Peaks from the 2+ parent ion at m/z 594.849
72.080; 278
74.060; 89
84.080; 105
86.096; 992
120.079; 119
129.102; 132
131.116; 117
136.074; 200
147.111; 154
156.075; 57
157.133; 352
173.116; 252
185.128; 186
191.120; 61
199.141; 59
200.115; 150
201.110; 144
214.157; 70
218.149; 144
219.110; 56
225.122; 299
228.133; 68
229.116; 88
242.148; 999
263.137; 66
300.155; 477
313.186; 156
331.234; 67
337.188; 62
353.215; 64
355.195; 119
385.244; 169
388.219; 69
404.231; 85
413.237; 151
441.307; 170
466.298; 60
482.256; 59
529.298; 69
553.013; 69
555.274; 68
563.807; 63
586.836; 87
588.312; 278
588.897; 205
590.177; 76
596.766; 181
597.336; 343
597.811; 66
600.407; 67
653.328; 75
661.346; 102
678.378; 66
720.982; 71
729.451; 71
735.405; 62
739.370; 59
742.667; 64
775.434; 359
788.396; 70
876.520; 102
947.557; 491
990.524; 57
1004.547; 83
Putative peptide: IQAFEGIVIAK (99%)
Chemical formula: C56H93N13O15
Explained intensity: 47%
Backbone bonds with an ion: 7 of 10
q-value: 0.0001
Organism: Methylotuvimicrobium alcaliphilum
Ion assignments: imm(V) 72.08 | imm(K-NH3) 84.08 | imm(L/I) 86.10 | imm(F) 120.08 | y1-H2O 129.10 | y1 147.11 | a2 214.16 | y2 218.15 | b2-NH3 225.12 | b2 242.15 | internal EGI 300.16 | b3 313.19 | y3 331.23 | y10-H2O++ 529.30 | y6 600.41 | y7 729.45 | y8 876.52 | y9 947.56

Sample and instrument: Derived from Methylotuvimicrobium alcaliphilum 20Z. The sample: material: cells; medium: Pi medium with methane. Proteolysis was carried out with trypsin. Acquisition was done on 6550 iFunnel Q-TOF LC/MS.